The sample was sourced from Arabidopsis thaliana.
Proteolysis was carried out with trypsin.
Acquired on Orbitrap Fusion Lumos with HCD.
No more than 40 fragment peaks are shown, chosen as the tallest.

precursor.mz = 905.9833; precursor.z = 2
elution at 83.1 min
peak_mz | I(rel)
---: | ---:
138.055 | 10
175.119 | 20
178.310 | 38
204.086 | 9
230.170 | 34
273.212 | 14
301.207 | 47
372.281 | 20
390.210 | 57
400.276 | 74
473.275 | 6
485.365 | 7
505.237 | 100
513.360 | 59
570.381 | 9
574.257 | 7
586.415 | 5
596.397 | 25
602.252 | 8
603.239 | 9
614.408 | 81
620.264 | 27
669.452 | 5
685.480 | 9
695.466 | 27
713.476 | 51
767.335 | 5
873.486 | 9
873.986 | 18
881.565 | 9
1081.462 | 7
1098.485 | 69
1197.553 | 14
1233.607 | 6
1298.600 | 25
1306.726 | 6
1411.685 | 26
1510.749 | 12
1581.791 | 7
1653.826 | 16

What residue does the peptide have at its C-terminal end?
The residue is arginine (R).

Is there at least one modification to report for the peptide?
Yes, modified as follows: a TMT 6/10/11-plex tag on the N-terminus and deamidation on N10.

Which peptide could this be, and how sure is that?
(+229.16)-AVITVPAYFN(+0.98)DSQR
Chance of being right: 0.99

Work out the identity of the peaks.
175.119 → y(1)
390.210 → y(3)
505.237 → y(4)
620.264 → y(5)
767.335 → y(6)
1098.485 → y(9)
1197.553 → y(10)
1298.600 → y(11)
1411.685 → y(12)
1510.749 → y(13)
301.207 → b(1)
400.276 → b(2)
513.360 → b(3)
614.408 → b(4)
713.476 → b(5)
881.565 → b(7)
1306.726 → b(10)
602.252 → y(5)-H2O
603.239 → y(5)-NH3
1081.462 → y(9)-NH3
596.397 → b(4)-H2O
695.466 → b(5)-H2O
273.212 → a(1)
372.281 → a(2)
485.365 → a(3)
586.415 → a(4)
685.480 → a(5)
230.170 → whole tag

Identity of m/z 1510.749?
The signal at m/z 1510.749 is annotated y(13): the last 13 residues (VITVPAYFNDSQR), charge 1+.

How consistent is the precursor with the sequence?
That is an error of +3.1 ppm, since the calculated m/z is 905.9805.